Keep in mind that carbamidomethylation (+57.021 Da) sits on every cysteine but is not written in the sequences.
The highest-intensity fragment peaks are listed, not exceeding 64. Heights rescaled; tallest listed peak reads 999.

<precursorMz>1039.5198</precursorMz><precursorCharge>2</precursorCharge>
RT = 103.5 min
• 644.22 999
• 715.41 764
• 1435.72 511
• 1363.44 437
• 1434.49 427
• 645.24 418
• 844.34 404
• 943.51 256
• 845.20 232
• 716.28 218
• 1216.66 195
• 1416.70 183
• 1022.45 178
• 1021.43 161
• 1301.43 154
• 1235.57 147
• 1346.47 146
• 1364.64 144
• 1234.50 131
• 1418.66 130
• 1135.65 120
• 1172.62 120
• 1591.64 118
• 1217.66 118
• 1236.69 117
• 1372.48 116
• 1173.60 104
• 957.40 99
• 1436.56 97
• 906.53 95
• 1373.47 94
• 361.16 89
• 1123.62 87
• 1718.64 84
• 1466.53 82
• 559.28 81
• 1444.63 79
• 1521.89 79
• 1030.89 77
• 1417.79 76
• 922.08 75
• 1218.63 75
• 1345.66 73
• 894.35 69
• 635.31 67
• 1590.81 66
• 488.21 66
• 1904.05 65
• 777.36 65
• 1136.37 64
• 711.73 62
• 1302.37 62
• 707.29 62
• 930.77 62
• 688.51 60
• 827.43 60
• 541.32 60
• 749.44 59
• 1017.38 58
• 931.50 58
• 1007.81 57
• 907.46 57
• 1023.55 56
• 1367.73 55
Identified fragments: 361.16: y(3), 488.21: b(5), 635.31: b(6), 644.22: y(6), 645.24: y(6) isotope, 688.51: b(7)-H2O, 715.41: y(7), 716.28: y(7) isotope, 749.44: a(8), 777.36: b(8), 827.43: y(8)-NH3, 844.34: y(8), 845.20: y(8) isotope, 906.53: b(9), 907.46: b(9) isotope, 943.51: y(9), 1017.38: b(10)-NH3, 1135.65: b(11), 1172.62: y(11), 1173.60: y(11) isotope, 1216.66: b(12)-H2O, 1217.66: b(12)-H2O isotope, 1234.50: b(12), 1301.43: y(12), 1302.37: y(12) isotope, 1345.66: b(13)-H2O, 1346.47: b(13)-NH3, 1363.44: b(13), 1372.48: y(13), 1373.47: y(13) isotope, 1416.70: b(14)-H2O, 1417.79: b(14)-H2O isotope, 1434.49: b(14), 1904.05: b(19)
Match: FAPTAFAAEQTVEAPSVDAR
Match confidence: 0.99
Mods: none
Molecular formula: C92H140N24O31
Bonds covered: 11 of 19
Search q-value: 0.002
Protein's organism: Escherichia coli
Neutral mass: 2077.025 Da

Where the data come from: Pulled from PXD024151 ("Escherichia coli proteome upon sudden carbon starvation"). Biological source: Escherichia coli. The study compares the proteome of Escherichia coli in exponential growth in LB with cells that were suddenly shifted to carbon-free M9 salts for 4 hours. Each condition has two biological replicates, analysed label-free. Sample details: material: cells. Protein cleavage by trypsin. The measurements used LTQ Orbitrap Elite as the mass spectrometer and CID for fragmentation. Fragment m/z values are accurate only to about 0.5.